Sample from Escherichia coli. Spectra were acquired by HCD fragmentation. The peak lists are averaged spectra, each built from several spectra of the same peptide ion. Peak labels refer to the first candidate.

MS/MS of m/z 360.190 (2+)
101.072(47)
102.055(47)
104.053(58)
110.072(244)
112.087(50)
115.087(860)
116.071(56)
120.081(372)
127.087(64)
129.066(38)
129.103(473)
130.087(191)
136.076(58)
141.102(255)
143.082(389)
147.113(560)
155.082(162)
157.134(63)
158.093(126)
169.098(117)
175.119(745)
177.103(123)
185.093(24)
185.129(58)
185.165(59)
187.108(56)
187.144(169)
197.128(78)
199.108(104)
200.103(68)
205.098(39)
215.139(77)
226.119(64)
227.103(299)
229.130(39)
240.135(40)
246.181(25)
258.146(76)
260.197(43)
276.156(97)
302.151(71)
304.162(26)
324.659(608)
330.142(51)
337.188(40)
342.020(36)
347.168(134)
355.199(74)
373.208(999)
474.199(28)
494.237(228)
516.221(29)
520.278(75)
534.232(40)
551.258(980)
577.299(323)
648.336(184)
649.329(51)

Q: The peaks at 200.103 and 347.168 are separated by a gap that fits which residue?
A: The observed gap, 147.065, agrees with the residue mass of phenylalanine (F), 147.068.

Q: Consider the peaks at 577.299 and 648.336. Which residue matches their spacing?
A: That is a gap of 71.037, so it matches alanine (A) (residue mass 71.037).

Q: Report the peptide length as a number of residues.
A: Its length is 7 residues.

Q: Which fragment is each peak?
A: {"y1 +K": 147.113, "y2 +E": 276.156, "y3 +P": 373.208, "y4 +F": 520.278, "y5 +G": 577.299, "y6 +A": 648.336, "b2 +AA": 143.082, "b3 +G": 200.103, "b4 +F": 347.168, "y1-H2O": 129.103, "y1-NH3": 130.087, "y2-H2O": 258.146, "y3-H2O": 355.199, "a2": 115.087, "int AG-CO": 101.072, "int AG": 129.066, "int GF-CO": 177.103, "int PE-CO": 199.108, "int GF": 205.098, "int PE": 227.103, "int GFP": 302.151, "imm. E": 102.055, "imm. F": 120.081, "y6 isotope": 649.329}

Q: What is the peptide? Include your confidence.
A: AAGFPEK [secure]

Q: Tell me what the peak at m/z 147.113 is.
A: m/z 147.113: y1, the last residue (K), charge 1+.

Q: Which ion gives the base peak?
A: m/z: 373.208 | Ion: y3 | Description: the last 3 residues (PEK), charge 1+

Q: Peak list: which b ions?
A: b2, b3 and b4.

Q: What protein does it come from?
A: L-arabinose-binding periplasmic protein (araF, P02924), residues 184 to 190.